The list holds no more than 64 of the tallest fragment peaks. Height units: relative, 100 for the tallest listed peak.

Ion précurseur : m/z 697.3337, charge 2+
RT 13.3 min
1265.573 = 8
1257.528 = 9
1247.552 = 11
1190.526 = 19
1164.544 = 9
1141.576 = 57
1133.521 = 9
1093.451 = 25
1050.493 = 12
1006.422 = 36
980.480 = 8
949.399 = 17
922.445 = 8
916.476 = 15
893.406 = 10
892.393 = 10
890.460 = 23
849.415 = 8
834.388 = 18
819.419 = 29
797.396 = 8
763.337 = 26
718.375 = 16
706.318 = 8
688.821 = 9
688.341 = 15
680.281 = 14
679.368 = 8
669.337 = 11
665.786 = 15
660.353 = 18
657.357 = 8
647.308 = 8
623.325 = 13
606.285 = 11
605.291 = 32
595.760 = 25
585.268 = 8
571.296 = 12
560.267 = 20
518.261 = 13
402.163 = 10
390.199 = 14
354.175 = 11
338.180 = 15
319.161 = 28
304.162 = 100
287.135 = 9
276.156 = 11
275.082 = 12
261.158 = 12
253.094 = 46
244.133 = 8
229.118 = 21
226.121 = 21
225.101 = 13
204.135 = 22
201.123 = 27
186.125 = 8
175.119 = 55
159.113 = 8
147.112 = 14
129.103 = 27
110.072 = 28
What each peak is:
147.112 → y1+ +K
261.158 → y2+ +N
560.267 → y5+ +PSD
893.406 → y8+ +GFE
1265.573 → y12+
186.125 → b2+ +KG
834.388 → b8+
1133.521 → b11+ +PSD
1247.552 → b12+ +N
129.103 → y1-H2O+
244.133 → y2-NH3+
1190.526 → y11-H2O+
595.760 → y11-H2O++
688.341 → p-H2O++
688.821 → p-NH3++
Best hit: KGSVEGFEPSDNK [0.99]
Molecular formula: C59H92N16O23; Theoretical neutral mass: 1392.6521 Da; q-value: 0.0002; Protein match: Signal recognition particle 14 kDa protein (SRP14, A6QQL9); Residues: 43-55; Organism: Bos taurus; Neutral mass: 1392.653 Da

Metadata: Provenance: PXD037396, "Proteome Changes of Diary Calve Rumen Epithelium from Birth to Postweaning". Organism of origin: Bos taurus. Conditions of this sample: strain: Holstein; material: rumen epithelium. Digestion of the proteins employed trypsin. Instrument = Q Exactive HF; fragmentation = HCD.